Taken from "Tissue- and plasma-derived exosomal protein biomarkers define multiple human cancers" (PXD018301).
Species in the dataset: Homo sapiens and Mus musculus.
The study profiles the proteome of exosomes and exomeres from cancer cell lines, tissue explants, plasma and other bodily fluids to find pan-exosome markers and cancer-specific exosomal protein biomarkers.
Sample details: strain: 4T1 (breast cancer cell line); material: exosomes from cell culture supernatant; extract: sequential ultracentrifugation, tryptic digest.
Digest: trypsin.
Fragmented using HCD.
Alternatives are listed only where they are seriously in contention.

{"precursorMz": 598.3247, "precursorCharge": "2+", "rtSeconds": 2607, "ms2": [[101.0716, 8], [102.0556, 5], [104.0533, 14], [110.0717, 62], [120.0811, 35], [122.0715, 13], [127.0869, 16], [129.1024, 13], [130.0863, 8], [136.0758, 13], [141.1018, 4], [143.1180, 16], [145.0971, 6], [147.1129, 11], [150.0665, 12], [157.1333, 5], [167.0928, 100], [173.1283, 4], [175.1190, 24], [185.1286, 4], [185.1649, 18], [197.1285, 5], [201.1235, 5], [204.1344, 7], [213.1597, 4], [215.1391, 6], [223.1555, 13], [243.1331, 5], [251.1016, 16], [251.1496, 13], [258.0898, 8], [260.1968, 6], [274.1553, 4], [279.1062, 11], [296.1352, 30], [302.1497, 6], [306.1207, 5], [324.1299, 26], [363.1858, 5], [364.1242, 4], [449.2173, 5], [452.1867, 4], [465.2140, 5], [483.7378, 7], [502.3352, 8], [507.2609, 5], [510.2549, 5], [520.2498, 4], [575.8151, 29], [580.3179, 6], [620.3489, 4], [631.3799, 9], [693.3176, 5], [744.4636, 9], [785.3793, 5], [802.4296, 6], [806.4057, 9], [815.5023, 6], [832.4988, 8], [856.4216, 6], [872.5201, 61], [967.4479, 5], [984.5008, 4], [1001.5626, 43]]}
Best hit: (+57.02)-HEGALETLLR 50%; or H(+57.02)EGALETLLR 40%
Positional isomers that this scan does not fully resolve.
Precursor neutral mass: 1194.635 Da
Identified fragments under the best match: 102.0556 = immonium E, 110.0717 = immonium H, 157.1333 = int(AL-CO), 167.0928 = a1, 175.1190 = y1, 185.1286 = int(AL), 197.1285 = int(TL-H2O), 215.1391 = int(TL), 243.1331 = int(LE), 296.1352 = a2, 306.1207 = b2-H2O, 324.1299 = b2, 452.1867 = b4, 502.3352 = y4, 631.3799 = y5, 744.4636 = y6, 815.5023 = y7, 872.5201 = y8, 1001.5626 = y9